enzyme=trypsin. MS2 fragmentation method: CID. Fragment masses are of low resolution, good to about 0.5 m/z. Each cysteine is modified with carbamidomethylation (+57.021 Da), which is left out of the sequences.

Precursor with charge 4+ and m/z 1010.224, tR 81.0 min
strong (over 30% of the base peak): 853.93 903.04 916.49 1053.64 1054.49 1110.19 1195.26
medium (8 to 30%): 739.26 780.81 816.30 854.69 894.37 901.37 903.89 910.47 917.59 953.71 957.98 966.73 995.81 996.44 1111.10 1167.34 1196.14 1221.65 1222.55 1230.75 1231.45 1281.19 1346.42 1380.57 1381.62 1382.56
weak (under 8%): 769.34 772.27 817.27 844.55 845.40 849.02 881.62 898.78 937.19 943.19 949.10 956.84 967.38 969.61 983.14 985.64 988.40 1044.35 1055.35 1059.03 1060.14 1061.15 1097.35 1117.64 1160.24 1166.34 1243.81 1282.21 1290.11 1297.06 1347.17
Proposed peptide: QAIDDDCNQTGQMTAGLLDWPQGTFASQVTLEGDKVK
Probability correct: 0.90
Molecular formula: C171H269N47O62S2
Calculated monoisotopic mass: 4036.8783 Da
Explained intensity: 39%
Observed mass: 4036.867 Da
Stretches of unproven order: Q1-Q12, G16-L17, P21-K37
Explained peaks: y19(2+) at 1053.64 | y20(2+) at 1110.19 | y22(2+) at 1195.26 | y17(2+) at 903.04 | y24(2+) at 1281.19 | y23(2+) at 1230.75 | y18(2+) at 996.44 | b18-H2O(2+) at 957.98 | b12 at 1346.42 | b20(2+) at 1117.64